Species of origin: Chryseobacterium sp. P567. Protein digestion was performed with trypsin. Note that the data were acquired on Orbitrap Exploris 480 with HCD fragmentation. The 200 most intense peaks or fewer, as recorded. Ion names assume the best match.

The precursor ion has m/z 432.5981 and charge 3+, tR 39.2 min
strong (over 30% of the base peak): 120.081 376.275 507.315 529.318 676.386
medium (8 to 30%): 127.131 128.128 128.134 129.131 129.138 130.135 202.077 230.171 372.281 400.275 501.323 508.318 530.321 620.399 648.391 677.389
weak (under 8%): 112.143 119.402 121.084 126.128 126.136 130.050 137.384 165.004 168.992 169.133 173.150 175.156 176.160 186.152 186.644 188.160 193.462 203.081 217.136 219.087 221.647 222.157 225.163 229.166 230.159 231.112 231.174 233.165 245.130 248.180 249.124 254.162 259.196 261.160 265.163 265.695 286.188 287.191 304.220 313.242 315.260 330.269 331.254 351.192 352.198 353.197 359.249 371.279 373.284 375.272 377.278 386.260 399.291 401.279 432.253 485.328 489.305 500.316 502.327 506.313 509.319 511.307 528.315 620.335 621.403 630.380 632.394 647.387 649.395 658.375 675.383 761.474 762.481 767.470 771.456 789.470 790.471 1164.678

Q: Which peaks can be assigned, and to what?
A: y1+ at 376.275 | y2+ at 507.315 | y2++ at 254.162 | y3+ at 620.399 | y4+ at 767.470 | b1+ at 287.191 | b2+ at 400.275 | b3+ at 529.318 | b4+ at 676.386 | b5+ at 789.470 | y1-NH3+ at 359.249 | y2-H2O+ at 489.305 | b3-H2O+ at 511.307 | b4-H2O+ at 658.375 | b5-H2O+ at 771.456 | a1+ at 259.196 | a2+ at 372.281 | a3+ at 501.323 | a5+ at 761.474 | precursor++ at 648.391 | LM-CO internal at 217.136 | FL-CO internal at 233.165 | LM internal at 245.130 | FL internal at 261.160 | Imm-F at 120.081 | tag ion at 230.171 | reporter at 126.128 | reporter at 126.136 | reporter at 127.131 | reporter at 128.128 | reporter at 128.134 | reporter at 129.131 | reporter at 129.138 | reporter at 130.135 | Imm-F 13C at 121.084 | tag ion 13C at 231.174 | a2+ 13C at 373.284 | y1+ 13C at 377.278 | b2+ 13C at 401.279 | a3+ 13C at 502.327 | y2+ 13C at 508.318 | y2+ 13C2 at 509.319 | b3+ 13C at 530.321 | y3+ 13C at 621.403 | b4+ 13C at 677.389 | a5+ 13C at 762.481 | b5+ 13C at 790.471

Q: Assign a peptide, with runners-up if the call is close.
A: (tmt)-GIEFLMK(tmt)
Estimated confidence: 99%